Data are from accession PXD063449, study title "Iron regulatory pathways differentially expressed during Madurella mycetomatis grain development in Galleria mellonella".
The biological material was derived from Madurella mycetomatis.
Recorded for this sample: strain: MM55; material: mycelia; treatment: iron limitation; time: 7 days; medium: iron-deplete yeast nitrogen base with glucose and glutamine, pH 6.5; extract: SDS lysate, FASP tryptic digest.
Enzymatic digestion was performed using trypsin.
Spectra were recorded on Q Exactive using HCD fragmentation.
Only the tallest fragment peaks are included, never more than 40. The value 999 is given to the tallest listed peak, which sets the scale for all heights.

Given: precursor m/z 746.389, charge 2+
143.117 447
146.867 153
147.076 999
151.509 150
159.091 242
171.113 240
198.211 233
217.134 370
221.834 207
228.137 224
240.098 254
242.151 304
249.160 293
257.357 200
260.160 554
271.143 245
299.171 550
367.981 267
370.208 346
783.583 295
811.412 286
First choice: GIQAAVDSVVEYLQ (confidence 0.85)
Chemical formula: C66H106N16O23
Calculated monoisotopic mass: 1490.7617 Da
Cleavages seen: 5 of 13
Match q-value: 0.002
From protein: Heat shock protein 60 (MMYC01_201385, A0A175WCI9)
Position in protein: 145-158
Order not shown by the fragments: G1-I2, A5-Y12
Fragment annotation: 143.117 = a2; 147.076 = y1; 171.113 = b2; 242.151 = y2-H2O; 260.160 = y2; 299.171 = b3; 370.208 = b4